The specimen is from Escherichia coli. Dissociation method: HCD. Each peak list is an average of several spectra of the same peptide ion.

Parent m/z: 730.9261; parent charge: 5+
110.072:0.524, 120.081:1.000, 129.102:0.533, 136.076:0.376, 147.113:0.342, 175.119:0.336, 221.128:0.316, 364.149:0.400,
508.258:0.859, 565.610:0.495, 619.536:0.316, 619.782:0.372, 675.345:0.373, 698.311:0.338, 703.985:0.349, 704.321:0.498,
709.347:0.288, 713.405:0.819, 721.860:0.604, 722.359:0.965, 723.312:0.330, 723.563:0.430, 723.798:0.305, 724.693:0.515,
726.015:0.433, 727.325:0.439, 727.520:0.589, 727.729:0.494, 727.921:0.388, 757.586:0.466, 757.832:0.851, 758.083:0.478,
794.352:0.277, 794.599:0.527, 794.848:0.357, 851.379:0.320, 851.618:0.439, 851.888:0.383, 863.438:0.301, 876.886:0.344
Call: FTDIFHGADGDDHIEGN(+0.98)DGNDRLYGDKGNDTLR (30%) / FTDIFHGADGDDHIEGNDGN(+0.98)DRLYGDKGNDTLR (25%)
The fragments leave the site open.
Peak assignments (first sequence): immonium F at 120.081, y13+++ at 508.258, parent-NH3^5 at 727.520, immonium H at 110.072, y19+++ isotope at 704.321, parent-NH3^5 isotope at 727.729, parent-H2O^5 at 727.325, b3+ at 364.149, parent-NH3^5 2nd isotope at 727.921, immonium Y at 136.076, y6+ at 675.345, y19+++ at 703.985, y1+ at 175.119, a2+ at 221.128